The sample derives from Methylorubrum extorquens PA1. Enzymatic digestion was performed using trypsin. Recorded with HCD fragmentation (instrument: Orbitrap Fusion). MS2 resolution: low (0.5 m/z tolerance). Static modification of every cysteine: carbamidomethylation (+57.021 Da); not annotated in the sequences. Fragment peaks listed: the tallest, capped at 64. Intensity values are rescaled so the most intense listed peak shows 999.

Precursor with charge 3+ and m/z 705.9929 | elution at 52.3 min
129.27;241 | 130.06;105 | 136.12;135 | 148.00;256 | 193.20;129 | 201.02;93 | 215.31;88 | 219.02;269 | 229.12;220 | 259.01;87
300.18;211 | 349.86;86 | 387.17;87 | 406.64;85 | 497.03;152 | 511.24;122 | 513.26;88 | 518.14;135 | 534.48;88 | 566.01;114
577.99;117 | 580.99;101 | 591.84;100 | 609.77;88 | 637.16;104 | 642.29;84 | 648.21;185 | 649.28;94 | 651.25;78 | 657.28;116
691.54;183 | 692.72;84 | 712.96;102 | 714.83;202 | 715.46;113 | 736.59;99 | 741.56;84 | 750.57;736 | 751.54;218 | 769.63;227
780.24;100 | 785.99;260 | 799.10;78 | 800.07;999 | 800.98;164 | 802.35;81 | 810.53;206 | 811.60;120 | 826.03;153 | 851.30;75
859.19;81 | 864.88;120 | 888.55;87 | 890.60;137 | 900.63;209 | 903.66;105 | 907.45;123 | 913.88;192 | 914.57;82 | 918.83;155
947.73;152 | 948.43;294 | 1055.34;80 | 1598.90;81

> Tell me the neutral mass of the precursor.
(m/z − 1.00728) × 3 = 2114.957 Da.

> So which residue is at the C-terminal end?
That is glutamate (E).

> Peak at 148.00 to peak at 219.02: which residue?
gap=71.02; residue=alanine (A); residue mass=71.04

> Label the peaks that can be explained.
y1 +E 148.00; y2 +A 219.02; y5 +PMA 518.14; y15++ 802.35; b3++ +RID 193.20; b4 +Q 513.26; b8 948.43; b10++ +PH 591.84; b12++ +MD 714.83; b13++ +A 750.57; b14++ +V 800.07; b15+++ +P 566.01; b16++ +M 913.88; b16+++ 609.77; y2-H2O 201.02; b11-H2O++ or a5 648.21; b11++ or b18+++ 657.28; immonium Y 136.12

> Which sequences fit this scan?
RIDQYSANPHMDAVPMAAE, 99%

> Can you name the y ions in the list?
y1, y2, y5 and y15.